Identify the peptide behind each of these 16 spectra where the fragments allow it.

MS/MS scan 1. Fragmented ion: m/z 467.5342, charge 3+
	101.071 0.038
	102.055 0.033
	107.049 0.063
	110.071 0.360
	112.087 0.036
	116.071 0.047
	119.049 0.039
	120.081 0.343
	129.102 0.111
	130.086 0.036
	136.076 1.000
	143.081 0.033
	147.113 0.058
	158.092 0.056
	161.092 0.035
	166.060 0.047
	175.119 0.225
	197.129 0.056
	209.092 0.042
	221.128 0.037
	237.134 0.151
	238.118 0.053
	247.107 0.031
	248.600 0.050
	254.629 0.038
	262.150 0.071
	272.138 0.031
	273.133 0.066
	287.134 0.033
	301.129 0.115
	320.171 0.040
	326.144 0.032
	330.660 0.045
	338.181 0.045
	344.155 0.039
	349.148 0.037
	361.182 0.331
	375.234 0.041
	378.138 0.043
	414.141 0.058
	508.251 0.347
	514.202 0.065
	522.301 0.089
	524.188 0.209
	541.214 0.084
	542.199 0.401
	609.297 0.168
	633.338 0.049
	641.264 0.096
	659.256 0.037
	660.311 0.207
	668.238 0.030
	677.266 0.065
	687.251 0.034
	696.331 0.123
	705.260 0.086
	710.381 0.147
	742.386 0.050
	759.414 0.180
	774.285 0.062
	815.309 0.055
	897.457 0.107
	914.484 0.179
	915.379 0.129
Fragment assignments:
* 175.119 = y1 +R
* 361.182 = y3 +GE
* 508.251 = y4 +F
* 254.629 = y4++
* 609.297 = y5 +T
* 696.331 = y6 +S
* 301.129 = b2 +HY
* 542.199 = b5 +D(-18.01)GS
* 705.260 = b6 +Y
* 158.092 = y1-NH3
* 287.134 = y2-NH3
* 344.155 = y3-NH3
* 524.188 = b5-H2O
* 687.251 = b6-H2O
* 774.285 = b7-H2O
* 273.133 = a2
* 514.202 = a5
* 677.266 = a6
* 102.055 = imm(E)
* 110.071 = imm(H)
* 112.087 = imm(R-NH3)
* 120.081 = imm(F)
* 136.076 = imm(Y)
First choice: HYD(-18.01)GSYSTFGER (likely, 70%) / HYDGS(-18.01)YSTFGER (long shot, 20%)
The site of the modification is ambiguous.
Protein match: Alpha-2-macroglobulin (A2M, P01023)

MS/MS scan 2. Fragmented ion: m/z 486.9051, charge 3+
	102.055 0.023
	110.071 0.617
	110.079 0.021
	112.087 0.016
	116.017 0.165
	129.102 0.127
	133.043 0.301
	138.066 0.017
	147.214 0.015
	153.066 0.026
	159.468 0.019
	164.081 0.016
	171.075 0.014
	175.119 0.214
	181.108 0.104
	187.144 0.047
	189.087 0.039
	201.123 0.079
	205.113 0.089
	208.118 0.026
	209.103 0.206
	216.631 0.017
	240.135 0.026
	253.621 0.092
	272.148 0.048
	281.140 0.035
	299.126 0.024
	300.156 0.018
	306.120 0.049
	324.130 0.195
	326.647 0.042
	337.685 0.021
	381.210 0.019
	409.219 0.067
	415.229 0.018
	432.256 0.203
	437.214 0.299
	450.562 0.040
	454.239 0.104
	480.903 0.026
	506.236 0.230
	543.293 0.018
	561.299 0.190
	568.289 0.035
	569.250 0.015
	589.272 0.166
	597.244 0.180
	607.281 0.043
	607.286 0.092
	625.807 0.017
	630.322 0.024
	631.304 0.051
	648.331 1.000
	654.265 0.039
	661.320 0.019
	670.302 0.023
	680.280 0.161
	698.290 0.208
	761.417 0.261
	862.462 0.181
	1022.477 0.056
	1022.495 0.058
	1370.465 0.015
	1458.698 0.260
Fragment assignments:
* 175.119 = y1 +R
* 432.256 = y3 +KE
* 216.631 = y3++
* 561.299 = y4 +E
* 648.331 = y5 +S
* 761.417 = y6 +L
* 381.210 = y6++
* 862.462 = y7 +T
* 1022.495 = y8 +C(+57.02)
* 568.289 = y9++ +I
* 625.807 = y10++ +D
* 661.320 = y11++ +A
* 209.103 = b2 +HA
* 324.130 = b3 +D
* 437.214 = b4 +I
* 597.244 = b5 +C(+57.02)
* 299.126 = b5++
* 698.290 = b6 +T
* 415.229 = y3-NH3
* 208.118 = y3-NH3++
* 543.293 = y4-H2O
* 272.148 = y4-H2O++
* 630.322 = y5-H2O
* 631.304 = y5-NH3
* 306.120 = b3-H2O
* 680.280 = b6-H2O
* 181.108 = a2
* 409.219 = a4
* 569.250 = a5
* 480.903 = precursor-H2O+++
* 1458.698 = precursor
* 201.123 = internal-LS
* 300.156 = internal-ADI
* 102.055 = imm(E)
* 110.071 = imm(H)
* 112.087 = imm(R-NH3)
* 133.043 = imm(C(cam))
First choice: HADIC(+57.02)TLSEKER (near certain, 99%)
Matched intensity: 76%; Cleavages seen: 10 of 11; Protein match: Albumin (ALB, P02768)

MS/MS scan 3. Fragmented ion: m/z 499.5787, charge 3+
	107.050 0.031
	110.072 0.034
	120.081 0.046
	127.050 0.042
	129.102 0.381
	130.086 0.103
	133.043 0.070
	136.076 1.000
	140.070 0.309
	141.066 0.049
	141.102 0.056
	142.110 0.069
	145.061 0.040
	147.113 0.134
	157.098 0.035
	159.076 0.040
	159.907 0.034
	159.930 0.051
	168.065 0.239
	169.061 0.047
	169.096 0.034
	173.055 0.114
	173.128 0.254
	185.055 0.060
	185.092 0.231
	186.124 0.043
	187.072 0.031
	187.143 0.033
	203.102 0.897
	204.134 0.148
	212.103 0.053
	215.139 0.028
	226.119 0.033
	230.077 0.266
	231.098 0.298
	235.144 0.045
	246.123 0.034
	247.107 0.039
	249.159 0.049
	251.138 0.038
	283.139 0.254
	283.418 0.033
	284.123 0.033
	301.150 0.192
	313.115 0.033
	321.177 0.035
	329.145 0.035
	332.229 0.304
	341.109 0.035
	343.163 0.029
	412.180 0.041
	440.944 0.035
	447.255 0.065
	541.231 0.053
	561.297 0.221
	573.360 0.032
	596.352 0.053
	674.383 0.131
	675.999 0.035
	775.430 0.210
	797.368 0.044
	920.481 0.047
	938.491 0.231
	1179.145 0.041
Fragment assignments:
* 147.113 = y1 +K
* 332.229 = y2 +K(+57.02)
* 447.255 = y3 +D
* 561.297 = y4 +N
* 674.383 = y5 +L
* 775.430 = y6 +T
* 938.491 = y7 +Y
* 231.098 = b2 +TE
* 129.102 = y1-H2O
* 130.086 = y1-NH3
* 920.481 = y7-H2O
* 203.102 = a2
* 145.061 = internal-GD-CO
* 157.098 = internal-GV
* 159.076 = internal-EG-CO
* 169.061 = internal-EG-H2O
* 173.055 = internal-GD
* 187.072 = internal-EG
* 187.143 = internal-TL-CO
* 215.139 = internal-TL
* 230.077 = internal-ND
* 301.150 = internal-DK(+57.02)
* 329.145 = internal-GDGV
* 343.163 = internal-LND
* 136.076 = imm(Y)
First choice: TEGDGVYTLNDK(+57.02)K (likely, 75%) / anything else (long shot, 25%)

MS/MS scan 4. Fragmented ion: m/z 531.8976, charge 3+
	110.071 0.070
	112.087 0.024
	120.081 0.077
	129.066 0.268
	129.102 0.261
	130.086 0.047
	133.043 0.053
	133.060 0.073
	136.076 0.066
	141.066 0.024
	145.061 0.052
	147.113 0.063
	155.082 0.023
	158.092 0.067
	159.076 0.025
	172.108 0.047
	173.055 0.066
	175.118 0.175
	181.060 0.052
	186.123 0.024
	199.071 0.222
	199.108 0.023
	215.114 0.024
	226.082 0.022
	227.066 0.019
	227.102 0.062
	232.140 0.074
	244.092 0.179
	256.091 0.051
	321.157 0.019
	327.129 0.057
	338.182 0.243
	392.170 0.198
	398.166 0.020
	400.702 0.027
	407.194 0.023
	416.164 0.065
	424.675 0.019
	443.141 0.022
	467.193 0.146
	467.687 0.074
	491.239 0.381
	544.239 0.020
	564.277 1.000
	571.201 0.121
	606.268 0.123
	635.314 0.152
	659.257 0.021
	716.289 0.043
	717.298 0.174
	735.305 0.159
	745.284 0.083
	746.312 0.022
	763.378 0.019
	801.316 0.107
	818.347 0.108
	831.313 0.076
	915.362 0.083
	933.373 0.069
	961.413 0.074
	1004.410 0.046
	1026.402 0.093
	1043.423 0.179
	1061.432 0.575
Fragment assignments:
* 175.118 = y1 +R
* 338.182 = y2 +Y
* 564.277 = y4 +PE
* 635.314 = y5 +A
* 763.378 = y6 +Q
* 173.055 = b2 +N(+0.98)G
* 544.239 = b5 +KDQ
* 659.257 = b6 +D
* 716.289 = b7 +G
* 831.313 = b8 +D
* 416.164 = b8++
* 158.092 = y1-NH3
* 321.157 = y2-NH3
* 398.166 = b4-H2O
* 145.061 = a2
* 112.087 = imm(R-NH3)
* 136.076 = imm(Y)
First choice: N(+0.98)GKDQDGDQAPEYR (near certain, 98%)
Matched intensity: 31%; Cleavages seen: 9 of 13; Protein match: Myelin-oligodendrocyte glycoprotein (MOG, Q16653)

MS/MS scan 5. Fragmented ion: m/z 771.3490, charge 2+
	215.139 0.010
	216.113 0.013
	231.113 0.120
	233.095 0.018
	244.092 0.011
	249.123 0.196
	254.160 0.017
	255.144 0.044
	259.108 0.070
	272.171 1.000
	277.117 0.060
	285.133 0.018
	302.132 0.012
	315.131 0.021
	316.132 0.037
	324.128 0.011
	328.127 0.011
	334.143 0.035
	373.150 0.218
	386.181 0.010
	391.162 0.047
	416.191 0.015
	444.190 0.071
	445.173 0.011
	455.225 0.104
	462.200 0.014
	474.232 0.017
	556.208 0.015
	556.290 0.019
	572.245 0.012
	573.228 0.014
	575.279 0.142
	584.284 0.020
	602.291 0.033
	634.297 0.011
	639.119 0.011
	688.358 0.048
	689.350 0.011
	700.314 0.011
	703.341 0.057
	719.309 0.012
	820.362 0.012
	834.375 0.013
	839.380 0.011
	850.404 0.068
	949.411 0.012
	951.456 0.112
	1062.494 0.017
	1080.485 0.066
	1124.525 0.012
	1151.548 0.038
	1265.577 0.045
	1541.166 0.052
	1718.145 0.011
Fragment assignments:
* 455.225 = y4
* 602.291 = y5 +F
* 703.341 = y6 +T
* 850.404 = y7 +F
* 951.456 = y8 +T
* 1080.485 = y9 +E
* 1151.548 = y10 +A
* 1265.577 = y11 +N
* 277.117 = b2 +EF
* 391.162 = b3 +N
* 462.200 = b4 +A
* 584.284 = y5-H2O
* 1062.494 = y9-H2O
* 259.108 = b2-H2O
* 373.150 = b3-H2O
* 444.190 = b4-H2O
* 445.173 = b4-NH3
* 573.228 = b5-H2O
* 249.123 = a2
* 285.133 = internal-FH
* 302.132 = internal-AET
* 315.131 = internal-NAE
* 324.128 = internal-HAD
* 386.181 = internal-TFH
First choice: EFNAETFTFHADI (near certain, 99%)
Matched intensity: 43%; Cleavages seen: 8 of 12; Protein match: Albumin (ALB, P02768)

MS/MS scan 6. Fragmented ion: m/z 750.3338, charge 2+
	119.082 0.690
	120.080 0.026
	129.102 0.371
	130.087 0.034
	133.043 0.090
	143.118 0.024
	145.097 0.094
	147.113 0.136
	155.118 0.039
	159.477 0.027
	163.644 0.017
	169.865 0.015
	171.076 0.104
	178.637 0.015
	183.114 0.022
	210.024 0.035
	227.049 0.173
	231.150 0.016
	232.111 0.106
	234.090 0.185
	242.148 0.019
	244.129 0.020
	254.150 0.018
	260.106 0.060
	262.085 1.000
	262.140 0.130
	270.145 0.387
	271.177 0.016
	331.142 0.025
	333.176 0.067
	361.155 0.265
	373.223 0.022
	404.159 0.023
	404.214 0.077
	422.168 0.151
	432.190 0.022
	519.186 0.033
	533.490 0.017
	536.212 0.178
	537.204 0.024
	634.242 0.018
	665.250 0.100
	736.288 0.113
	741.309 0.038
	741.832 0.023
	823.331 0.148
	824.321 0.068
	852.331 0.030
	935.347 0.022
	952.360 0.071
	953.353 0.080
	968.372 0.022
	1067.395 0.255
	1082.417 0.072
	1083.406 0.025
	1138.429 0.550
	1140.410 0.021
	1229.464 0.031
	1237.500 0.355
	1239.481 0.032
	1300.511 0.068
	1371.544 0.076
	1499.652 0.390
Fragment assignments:
* 147.113 = y1 +K
* 262.140 = y2 +D
* 333.176 = y3 +A
* 404.214 = y4 +A
* 852.331 = y7 +C(+57.02)C(+57.02)Q
* 1082.417 = y9 +TE
* 1300.511 = y11 +AF
* 1371.544 = y12 +A
* 271.177 = b3 +KAA
* 129.102 = y1-H2O
* 130.087 = y1-NH3
* 244.129 = y2-H2O
* 183.114 = b2-NH3
* 254.150 = b3-NH3
* 741.832 = precursor-NH3++
* 1499.652 = precursor
* 120.080 = imm(F)
* 133.043 = imm(C(cam))
First choice: KAAFTEC(+57.02)C(+57.02)QAADK (very likely, 90%)
Matched intensity: 23%; Cleavages seen: 9 of 12; Protein match: Albumin (ALB, P02768)

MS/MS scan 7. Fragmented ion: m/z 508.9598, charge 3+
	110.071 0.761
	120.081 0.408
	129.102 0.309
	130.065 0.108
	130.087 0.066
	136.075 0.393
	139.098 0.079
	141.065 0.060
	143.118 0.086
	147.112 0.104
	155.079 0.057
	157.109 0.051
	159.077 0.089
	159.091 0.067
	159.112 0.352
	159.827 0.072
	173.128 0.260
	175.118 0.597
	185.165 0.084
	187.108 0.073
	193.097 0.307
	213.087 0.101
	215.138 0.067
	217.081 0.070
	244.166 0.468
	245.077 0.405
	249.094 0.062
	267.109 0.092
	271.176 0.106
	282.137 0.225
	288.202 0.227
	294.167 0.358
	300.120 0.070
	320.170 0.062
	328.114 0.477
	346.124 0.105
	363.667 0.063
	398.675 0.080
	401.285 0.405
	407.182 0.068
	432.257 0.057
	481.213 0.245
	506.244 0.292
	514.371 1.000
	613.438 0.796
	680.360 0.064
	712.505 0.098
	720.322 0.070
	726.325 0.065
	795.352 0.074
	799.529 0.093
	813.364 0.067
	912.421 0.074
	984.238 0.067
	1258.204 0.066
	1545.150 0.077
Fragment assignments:
* 175.118 = y1 +R
* 288.202 = y2 +L
* 401.285 = y3 +L
* 514.371 = y4 +L
* 613.438 = y5 +V
* 712.505 = y6 +V
* 799.529 = y7 +S
* 294.167 = b2 +RH
* 282.137 = b4++ +PD(+57.02)
* 726.325 = b5 +Y
* 363.667 = b5++
* 813.364 = b6 +S
* 407.182 = b6++
* 912.421 = b7 +V
* 506.244 = b8++ +V
* 157.109 = y1-H2O
* 271.176 = y2-NH3
* 187.108 = b3-H2O++
* 795.352 = b6-H2O
* 398.675 = b6-NH3++
* 110.071 = imm(H)
* 136.075 = imm(Y)
First choice: RHPD(+57.02)YSVVLLLR (likely, 70%) / anything else (long shot, 30%)

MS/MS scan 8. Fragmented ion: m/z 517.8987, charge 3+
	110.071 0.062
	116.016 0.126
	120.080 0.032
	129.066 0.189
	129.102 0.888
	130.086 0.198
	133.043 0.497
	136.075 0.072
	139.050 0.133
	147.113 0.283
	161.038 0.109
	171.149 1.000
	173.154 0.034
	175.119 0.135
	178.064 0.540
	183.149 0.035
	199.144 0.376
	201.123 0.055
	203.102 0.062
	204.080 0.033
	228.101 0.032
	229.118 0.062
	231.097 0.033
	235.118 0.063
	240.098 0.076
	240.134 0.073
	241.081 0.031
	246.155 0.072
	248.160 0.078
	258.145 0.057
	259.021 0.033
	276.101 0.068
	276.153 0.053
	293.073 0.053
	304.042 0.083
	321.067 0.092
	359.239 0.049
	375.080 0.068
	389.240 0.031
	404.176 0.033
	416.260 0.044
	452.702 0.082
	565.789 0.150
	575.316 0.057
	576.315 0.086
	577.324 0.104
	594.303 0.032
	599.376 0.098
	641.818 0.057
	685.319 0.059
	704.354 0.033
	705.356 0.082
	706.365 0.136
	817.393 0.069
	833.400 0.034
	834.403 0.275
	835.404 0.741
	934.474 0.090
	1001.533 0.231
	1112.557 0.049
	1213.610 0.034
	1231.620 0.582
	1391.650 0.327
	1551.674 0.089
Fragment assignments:
* 276.101 = y2 +PC(+57.02)
* 1001.533 = y8
* 565.789 = y9++ +E
* 1231.620 = y10 +T
* 1391.650 = y11 +C(+57.02)
* 321.067 = b2 +C(+57.02)C(+57.02)
* 161.038 = y1-H2O
* 685.319 = y5-NH3
* 1112.557 = y9-H2O
* 1213.610 = y10-H2O
* 133.043 = a1
* 293.073 = a2
* 1551.674 = precursor
First choice: C(+57.02)C(+57.02)TESLVNRRPC(+57.02) (very likely, 90%)
Matched intensity: 25%; Cleavages seen: 5 of 11

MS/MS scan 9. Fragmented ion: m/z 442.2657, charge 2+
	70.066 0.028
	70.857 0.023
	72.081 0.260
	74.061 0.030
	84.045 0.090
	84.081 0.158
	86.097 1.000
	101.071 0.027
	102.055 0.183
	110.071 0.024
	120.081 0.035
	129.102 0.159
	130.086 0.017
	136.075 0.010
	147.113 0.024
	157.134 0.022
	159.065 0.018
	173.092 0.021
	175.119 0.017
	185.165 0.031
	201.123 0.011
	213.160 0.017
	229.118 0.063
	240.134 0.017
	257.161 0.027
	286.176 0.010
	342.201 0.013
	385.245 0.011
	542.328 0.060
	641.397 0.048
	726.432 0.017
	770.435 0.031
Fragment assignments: no assignments
First choice: no peptide assigned

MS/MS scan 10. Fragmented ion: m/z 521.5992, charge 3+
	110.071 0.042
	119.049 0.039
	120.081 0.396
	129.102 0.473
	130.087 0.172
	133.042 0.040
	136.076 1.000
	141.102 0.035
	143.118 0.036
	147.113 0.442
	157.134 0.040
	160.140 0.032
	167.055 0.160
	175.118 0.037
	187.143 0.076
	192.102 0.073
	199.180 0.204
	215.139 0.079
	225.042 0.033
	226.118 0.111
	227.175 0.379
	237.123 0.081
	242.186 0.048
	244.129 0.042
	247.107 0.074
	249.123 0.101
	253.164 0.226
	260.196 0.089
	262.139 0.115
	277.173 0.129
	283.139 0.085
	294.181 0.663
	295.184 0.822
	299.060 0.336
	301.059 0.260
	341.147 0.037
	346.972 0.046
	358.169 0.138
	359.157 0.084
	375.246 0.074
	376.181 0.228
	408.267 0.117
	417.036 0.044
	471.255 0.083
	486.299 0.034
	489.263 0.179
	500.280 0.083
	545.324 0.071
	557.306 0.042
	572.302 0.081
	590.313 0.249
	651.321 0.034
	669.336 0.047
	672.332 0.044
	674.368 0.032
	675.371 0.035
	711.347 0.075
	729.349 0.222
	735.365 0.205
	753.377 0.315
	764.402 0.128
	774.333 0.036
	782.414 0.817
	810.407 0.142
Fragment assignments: no assignments
First choice: unidentified

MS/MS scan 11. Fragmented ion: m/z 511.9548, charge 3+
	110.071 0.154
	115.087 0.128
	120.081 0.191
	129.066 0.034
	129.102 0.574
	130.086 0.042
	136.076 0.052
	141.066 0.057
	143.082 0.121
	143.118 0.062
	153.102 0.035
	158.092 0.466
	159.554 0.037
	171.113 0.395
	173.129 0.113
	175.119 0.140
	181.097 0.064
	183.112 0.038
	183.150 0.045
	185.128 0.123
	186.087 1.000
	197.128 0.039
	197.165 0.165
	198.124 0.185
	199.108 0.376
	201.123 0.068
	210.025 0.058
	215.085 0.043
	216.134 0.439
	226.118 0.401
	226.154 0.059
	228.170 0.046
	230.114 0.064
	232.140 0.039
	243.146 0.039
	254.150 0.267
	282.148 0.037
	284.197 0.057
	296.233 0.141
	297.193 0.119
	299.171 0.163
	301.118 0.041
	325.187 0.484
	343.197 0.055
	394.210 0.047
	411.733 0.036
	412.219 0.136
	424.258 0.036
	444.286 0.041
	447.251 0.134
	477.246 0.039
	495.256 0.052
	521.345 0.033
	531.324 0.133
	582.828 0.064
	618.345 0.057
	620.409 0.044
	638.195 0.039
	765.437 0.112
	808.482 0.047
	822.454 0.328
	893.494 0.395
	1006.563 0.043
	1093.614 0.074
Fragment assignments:
* 175.119 = y1 +R
* 232.140 = y2 +G
* 531.324 = y5 +SIV
* 765.437 = y7 +PH
* 822.454 = y8 +G
* 411.733 = y8++
* 893.494 = y9 +A
* 447.251 = y9++
* 1093.614 = y11 +SL
* 582.828 = y12++ +A
* 618.345 = y13++ +A
* 129.066 = b1 +(+57.02)-A
* 186.087 = b2 +G
* 299.171 = b3 +L
* 158.092 = a2
* 226.118 = internal-AGP
* 230.114 = internal-AAS
* 343.197 = internal-LAAS
* 110.071 = imm(H)
First choice: (+57.02)-AGLAASLAGPHSIVGR (likely, 80%) / anything else (long shot, 20%)

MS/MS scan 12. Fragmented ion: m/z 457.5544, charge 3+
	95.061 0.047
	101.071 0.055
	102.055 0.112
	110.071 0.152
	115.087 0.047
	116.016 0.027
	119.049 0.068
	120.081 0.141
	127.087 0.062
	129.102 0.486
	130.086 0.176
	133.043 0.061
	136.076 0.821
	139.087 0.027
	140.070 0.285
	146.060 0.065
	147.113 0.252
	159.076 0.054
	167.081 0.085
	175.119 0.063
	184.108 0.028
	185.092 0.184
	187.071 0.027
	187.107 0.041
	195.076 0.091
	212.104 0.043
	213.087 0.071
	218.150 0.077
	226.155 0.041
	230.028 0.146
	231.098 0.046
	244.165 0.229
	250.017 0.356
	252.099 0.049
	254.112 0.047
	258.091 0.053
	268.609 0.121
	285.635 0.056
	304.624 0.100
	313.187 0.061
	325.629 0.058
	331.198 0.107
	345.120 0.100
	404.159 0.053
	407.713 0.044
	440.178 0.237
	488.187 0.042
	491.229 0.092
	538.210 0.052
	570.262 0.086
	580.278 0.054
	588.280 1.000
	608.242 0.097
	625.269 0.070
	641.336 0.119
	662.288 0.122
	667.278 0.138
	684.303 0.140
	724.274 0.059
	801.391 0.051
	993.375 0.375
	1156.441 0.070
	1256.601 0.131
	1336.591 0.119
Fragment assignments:
* 147.113 = y1 +K
* 244.165 = y2 +P
* 331.198 = y3 +S
* 491.229 = y4 +C(+57.02)
* 588.280 = y5 +P
* 801.391 = y7 +NV
* 580.278 = y10++ +SRN(+0.98)
* 1256.601 = y11 +P
* 212.104 = b2 +NP
* 570.262 = b5 +SRN(+0.98)
* 285.635 = b5++
* 684.303 = b6 +N
* 129.102 = y1-H2O
* 130.086 = y1-NH3
* 226.155 = y2-H2O
* 313.187 = y3-H2O
* 195.076 = b2-NH3
* 667.278 = b6-NH3
* 184.108 = a2
* 345.120 = internal-PC(+57.02)S
* 133.043 = imm(C(cam))
First choice: NPSRN(+0.98)NVPC(+57.02)SPK (very likely, 85%) / anything else (long shot, 15%)
Matched intensity: 41%; Cleavages seen: 9 of 11

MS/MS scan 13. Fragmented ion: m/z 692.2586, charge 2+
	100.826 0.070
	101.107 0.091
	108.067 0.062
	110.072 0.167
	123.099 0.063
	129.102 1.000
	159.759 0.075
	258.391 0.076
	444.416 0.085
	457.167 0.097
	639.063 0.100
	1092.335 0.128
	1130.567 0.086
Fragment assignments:
* 457.167 = y4
* 1092.335 = y10
* 101.107 = a1
* 110.072 = imm(H)
First choice: KYSDASDC(+57.02)HGED (toss-up, 60%) / anything else (toss-up, 40%)

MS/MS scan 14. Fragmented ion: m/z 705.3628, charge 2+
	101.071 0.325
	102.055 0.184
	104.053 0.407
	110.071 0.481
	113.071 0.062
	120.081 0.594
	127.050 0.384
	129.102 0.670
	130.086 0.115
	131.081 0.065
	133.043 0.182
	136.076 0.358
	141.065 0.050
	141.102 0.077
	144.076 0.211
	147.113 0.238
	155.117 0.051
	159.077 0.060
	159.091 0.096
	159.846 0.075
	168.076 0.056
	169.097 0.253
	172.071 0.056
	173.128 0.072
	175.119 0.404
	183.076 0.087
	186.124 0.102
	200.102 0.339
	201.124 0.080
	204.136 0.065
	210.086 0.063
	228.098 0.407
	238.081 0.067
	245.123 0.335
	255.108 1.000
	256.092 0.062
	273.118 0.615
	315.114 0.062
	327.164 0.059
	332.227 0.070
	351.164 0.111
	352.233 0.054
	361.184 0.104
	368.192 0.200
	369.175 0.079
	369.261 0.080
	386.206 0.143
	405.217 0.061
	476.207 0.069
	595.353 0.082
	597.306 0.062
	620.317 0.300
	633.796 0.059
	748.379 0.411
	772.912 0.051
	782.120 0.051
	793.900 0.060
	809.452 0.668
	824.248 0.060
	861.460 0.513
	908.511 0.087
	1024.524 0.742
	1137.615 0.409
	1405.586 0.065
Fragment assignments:
* 175.119 = y1 +R
* 620.317 = y5
* 748.379 = y6 +Q
* 861.460 = y7 +L
* 1024.524 = y8 +Y
* 1137.615 = y9 +L
* 172.071 = b1 +(+57.02)-N
* 273.118 = b2 +T
* 386.206 = b3 +L
* 255.108 = b2-H2O
* 256.092 = b2-NH3
* 368.192 = b3-H2O
* 369.175 = b3-NH3
* 144.076 = a1
* 245.123 = a2
* 173.128 = internal-SL-CO
* 201.124 = internal-SL
* 101.071 = imm(Q)
* 104.053 = imm(M)
* 136.076 = imm(Y)
First choice: (+57.02)-NTLYLQMNSLR (very likely, 85%) / anything else (long shot, 15%)
Matched intensity: 50%; Cleavages seen: 7 of 10

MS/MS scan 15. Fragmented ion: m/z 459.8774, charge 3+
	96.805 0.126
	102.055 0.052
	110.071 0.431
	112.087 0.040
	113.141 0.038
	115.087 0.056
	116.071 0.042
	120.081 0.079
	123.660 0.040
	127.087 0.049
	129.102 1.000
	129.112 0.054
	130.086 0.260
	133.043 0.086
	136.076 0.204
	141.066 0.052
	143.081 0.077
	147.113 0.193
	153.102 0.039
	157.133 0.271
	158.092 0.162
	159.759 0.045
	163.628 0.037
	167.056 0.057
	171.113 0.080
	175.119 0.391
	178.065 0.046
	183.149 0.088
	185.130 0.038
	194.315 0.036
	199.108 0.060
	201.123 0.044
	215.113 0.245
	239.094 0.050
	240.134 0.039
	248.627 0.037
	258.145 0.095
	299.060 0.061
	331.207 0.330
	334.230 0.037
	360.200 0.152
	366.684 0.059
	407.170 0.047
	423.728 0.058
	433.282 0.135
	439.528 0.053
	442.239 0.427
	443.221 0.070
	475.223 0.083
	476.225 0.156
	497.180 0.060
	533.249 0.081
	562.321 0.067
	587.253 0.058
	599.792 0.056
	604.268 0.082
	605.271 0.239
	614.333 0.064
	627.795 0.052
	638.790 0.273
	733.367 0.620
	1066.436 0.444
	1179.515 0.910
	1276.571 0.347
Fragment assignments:
* 175.119 = y1 +R
* 533.249 = y4 +TC(+57.02)P
* 1066.436 = y9
* 1179.515 = y10 +L
* 1276.571 = y11 +P
* 638.790 = y11++
* 199.108 = b2 +TP
* 158.092 = y1-NH3
* 171.113 = a2
* 110.071 = imm(H)
* 112.087 = imm(R-NH3)
* 129.112 = imm(R)
* 133.043 = imm(C(cam))
First choice: TPLGDTTHTC(+57.02)PR, carrying a sodium ion in place of a proton (+21.982 Da) at an undetermined site (long shot, 25%) / anything else (likely, 75%)

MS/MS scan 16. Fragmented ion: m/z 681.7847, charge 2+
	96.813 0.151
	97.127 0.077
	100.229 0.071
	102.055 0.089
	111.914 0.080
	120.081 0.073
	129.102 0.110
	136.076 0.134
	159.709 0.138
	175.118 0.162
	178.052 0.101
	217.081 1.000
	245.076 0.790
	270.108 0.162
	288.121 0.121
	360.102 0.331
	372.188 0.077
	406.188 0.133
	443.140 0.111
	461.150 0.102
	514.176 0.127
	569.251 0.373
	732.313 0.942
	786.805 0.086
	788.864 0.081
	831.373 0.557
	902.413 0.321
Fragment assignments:
* 175.118 = y1 +R
* 406.188 = y3 +C(+57.02)A
* 569.251 = y4 +Y
* 732.313 = y5 +Y
* 831.373 = y6 +V
* 902.413 = y7 +A
* 245.076 = b2 +(+27.99)-SE
* 360.102 = b3 +D
* 461.150 = b4 +T
* 443.140 = b4-H2O
* 514.176 = b5-H2O
* 217.081 = a2
* 270.108 = internal-DTA-H2O
* 288.121 = internal-DTA
* 102.055 = imm(E)
* 136.076 = imm(Y)
First choice: (+27.99)-SEDTAVYYC(+57.02)AR (likely, 80%) / S(+27.99)EDTAVYYC(+57.02)AR (long shot, 10%)
The site of the modification is ambiguous.

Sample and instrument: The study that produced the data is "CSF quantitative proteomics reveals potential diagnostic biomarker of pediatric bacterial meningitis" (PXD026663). The biological material was derived from Homo sapiens. The proteins were cleaved with trypsin. These spectra were measured on Q Exactive. Charge deconvolution was applied to those fragments whose charge was readable.